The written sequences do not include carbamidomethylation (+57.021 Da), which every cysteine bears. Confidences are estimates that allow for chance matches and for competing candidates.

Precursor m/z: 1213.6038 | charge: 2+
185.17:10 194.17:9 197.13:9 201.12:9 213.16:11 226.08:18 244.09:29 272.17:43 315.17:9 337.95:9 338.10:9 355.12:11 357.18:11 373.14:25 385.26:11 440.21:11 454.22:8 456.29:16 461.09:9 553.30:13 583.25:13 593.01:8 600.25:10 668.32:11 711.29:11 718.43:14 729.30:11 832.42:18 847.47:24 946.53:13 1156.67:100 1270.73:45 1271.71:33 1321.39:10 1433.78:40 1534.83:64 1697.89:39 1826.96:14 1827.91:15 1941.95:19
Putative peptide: ENELNEYTYNPIVEYVALPR
Certainty: 99%
Modified residues: none | Theoretical neutral mass: 2425.1802 Da | Error: +5.3 ppm | Share of listed intensity explained: 72% | Cleavages seen: 14 of 19 | Order not fixed by the main ion series: E1-N2, L4-N5, P11-I12, Y15-V16, P19-R20
Ions assigned:
185.17,int(IV-CO)
213.16,int(IV)
226.08,b2-H2O
244.09,b2
272.17,y2
355.12,b3-H2O
357.18,int(NEL)
373.14,b3
385.26,y3
456.29,y4
600.25,b5
711.29,b6-H2O
718.43,y6
729.30,b6
847.47,y7
946.53,y8
1156.67,y10
1270.73,y11
1433.78,y12
1534.83,y13
1697.89,y14
1826.96,y15

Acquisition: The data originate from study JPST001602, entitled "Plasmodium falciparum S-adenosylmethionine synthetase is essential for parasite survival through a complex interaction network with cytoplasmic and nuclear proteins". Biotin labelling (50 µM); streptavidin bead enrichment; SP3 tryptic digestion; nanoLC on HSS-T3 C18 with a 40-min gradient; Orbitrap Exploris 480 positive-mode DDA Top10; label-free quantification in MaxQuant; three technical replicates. Sample conditions: organism: Plasmodium falciparum; strain: NF54; extract: streptavidin pull-down of biotinylated proteins; method: nanoLC-MS/MS Orbitrap Exploris 480 DDA positive mode. The peptides result from digestion with trypsin. Spectra were acquired by HCD fragmentation.